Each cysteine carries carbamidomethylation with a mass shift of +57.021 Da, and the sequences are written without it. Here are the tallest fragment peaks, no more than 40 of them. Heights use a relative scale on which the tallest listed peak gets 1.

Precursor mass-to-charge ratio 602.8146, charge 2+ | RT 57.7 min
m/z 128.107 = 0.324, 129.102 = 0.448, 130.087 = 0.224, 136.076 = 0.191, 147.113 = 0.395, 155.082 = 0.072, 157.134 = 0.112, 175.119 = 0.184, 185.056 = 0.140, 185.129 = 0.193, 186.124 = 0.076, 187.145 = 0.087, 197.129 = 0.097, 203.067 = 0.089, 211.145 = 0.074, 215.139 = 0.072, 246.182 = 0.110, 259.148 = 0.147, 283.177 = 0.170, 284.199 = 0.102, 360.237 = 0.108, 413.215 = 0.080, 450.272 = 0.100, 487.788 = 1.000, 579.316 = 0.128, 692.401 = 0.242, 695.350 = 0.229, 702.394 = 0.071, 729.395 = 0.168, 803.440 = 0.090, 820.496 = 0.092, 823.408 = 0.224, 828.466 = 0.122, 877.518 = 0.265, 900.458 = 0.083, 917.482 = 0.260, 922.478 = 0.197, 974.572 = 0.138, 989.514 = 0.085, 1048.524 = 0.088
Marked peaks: 147.113 y(1) +K; 246.182 y(2) +V; 450.272 y(4) +GF; 579.316 y(5) +E; 692.401 y(6) +I; 820.496 y(7) +K; 877.518 y(8) +G; 974.572 y(9) +P; 487.788 y(9)(2+); 129.102 y(1)-18; 130.087 y(1)-17; 203.067 a(2); 283.177 PGK internal
Putative peptide: DDPGKIEGFVK (confident)
Chemical formula: C54H85N13O18 | Precursor mass error: +0.9 ppm | Share of listed intensity explained: 48% | Bond coverage: 8 of 10 | Protein's organism: Bombyx mori | Order not shown by the fragments: G8-F9
Apparently also in the isolation window: ALVVQGGYVSGR, 2+, precursor 603.34. Ions: 175.119 y(1); 185.129 b(2); 284.199 b(3); 695.350 y(7); 823.408 y(8); 922.478 y(9)

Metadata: The sample comes from Bombyx mori. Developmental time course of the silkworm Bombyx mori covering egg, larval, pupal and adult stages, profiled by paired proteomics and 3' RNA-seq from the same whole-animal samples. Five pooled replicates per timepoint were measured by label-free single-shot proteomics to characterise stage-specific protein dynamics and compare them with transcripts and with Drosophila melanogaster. Digestion protease: trypsin. Precursors were fragmented using HCD; instrument: Orbitrap Exploris 480.